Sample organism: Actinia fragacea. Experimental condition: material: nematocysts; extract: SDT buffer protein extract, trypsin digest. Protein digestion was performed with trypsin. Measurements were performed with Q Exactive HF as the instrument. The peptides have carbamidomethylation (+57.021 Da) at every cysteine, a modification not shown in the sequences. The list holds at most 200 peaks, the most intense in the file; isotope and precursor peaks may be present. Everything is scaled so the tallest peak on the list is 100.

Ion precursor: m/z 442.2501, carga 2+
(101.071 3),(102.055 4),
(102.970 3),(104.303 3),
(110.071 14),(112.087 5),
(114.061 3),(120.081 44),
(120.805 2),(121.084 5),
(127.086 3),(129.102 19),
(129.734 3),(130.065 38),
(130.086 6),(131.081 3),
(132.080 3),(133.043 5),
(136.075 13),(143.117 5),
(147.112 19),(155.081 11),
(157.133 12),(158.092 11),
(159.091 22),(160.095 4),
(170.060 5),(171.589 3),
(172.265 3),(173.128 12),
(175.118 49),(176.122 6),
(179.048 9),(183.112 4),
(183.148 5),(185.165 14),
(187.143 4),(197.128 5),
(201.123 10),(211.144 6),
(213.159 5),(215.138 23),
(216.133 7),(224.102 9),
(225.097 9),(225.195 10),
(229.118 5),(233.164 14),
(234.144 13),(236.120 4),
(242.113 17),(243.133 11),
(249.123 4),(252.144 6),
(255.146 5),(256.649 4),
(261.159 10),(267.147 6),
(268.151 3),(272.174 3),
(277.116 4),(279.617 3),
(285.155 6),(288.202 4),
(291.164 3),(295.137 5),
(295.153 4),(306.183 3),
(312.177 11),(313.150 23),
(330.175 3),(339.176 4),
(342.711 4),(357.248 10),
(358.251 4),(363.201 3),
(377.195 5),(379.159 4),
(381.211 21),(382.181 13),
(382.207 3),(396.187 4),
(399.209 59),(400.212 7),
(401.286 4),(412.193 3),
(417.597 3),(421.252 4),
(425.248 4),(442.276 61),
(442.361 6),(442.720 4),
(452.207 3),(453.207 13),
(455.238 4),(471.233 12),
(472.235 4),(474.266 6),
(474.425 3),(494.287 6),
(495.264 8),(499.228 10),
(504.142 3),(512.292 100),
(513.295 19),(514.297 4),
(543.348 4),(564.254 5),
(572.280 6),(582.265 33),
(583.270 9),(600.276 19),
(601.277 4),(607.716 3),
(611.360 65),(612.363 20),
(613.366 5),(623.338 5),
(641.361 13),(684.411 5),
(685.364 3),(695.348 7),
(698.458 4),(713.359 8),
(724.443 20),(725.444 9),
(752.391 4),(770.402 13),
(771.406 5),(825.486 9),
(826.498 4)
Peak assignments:
| m/z | ion |
|---|---|
| 102.06 | immonium E |
| 120.08 | immonium F |
| 121.08 | immonium F M+1 |
| 129.10 | y1-H2O |
| 130.09 | y1-NH3 |
| 147.11 | y1 |
| 215.14 | a2 |
| 216.13 | y2-H2O |
| 234.14 | y2 |
| 243.13 | b2 |
| 312.18 | y5-H2O^2 |
| 363.20 | y3-H2O |
| 377.20 | y6-NH3^2 |
| 381.21 | y3 |
| 641.36 | y5 |
| 752.39 | y6-H2O |
| 770.40 | y6 |
| 771.41 | y6 M+1 |
Possible sequences: {"IEFIFSK": "95%"}
Mods: none
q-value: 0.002
Protein match: Uncharacterized protein LOC116307413 (LOC116307413, A0A6P8J6K9)
Residues: 914-920
Observed mass: 882.486 Da